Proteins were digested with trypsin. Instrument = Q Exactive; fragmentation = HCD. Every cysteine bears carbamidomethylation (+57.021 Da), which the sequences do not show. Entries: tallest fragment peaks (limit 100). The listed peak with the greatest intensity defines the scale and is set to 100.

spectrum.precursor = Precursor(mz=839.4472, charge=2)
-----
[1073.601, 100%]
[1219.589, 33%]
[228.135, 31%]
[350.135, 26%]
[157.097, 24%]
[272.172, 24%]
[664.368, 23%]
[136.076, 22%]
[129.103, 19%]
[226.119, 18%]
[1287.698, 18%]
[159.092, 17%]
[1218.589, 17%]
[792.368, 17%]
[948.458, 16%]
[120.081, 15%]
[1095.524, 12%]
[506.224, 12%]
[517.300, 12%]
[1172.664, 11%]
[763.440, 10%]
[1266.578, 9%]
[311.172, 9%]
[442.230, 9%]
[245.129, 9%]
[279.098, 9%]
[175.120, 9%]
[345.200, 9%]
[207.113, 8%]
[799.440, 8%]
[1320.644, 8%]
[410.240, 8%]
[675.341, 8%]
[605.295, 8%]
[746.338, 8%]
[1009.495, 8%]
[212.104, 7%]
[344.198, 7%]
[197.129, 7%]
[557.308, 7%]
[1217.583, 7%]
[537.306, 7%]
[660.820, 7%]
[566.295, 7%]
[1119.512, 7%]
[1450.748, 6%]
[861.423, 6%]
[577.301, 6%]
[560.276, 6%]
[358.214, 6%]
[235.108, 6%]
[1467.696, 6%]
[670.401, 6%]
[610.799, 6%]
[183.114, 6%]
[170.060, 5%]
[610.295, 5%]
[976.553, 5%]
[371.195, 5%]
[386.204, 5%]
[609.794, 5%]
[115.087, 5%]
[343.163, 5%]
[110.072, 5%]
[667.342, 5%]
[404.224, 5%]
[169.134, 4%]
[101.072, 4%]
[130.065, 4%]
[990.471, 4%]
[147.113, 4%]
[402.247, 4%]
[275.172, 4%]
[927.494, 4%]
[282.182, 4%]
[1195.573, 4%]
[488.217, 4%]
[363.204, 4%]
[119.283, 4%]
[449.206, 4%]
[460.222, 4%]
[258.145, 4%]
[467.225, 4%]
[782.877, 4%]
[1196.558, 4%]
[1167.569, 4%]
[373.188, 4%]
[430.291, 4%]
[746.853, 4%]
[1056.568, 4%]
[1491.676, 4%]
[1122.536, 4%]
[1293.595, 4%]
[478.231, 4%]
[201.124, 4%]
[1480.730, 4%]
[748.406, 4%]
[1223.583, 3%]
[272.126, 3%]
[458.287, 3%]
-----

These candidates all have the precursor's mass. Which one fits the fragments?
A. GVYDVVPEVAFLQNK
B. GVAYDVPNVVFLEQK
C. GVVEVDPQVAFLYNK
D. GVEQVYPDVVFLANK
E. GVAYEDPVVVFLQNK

B
Matched b and y ion counts: 3 for A, 15 for B, 3 for C, 2 for D and 5 for E.

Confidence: firm
Fragment assignments: 101.072 imm. Q | 120.081 imm. F | 129.103 a2 | 136.076 imm. Y | 147.113 y1 | 157.097 b2 | 228.135 b3 | 258.145 y2-17 | 275.172 y2 | 311.172 internal VPN | 350.135 internal AYD | 371.195 internal LEQ | 373.188 b4-18 | 386.204 y3-18 | 410.240 internal VPNV | 449.206 internal VAYD | 478.231 a5 | 488.217 b5-18 | 506.224 b5 | 517.300 y4 | 537.306 y9^2 | 557.308 internal PNVVF | 577.301 a6 | 605.295 b6 | 664.368 y5 | 763.440 y6 | 976.553 y8 | 1056.568 y9-17 | 1073.601 y9 | 1172.664 y10 | 1287.698 y11 | 1450.748 y12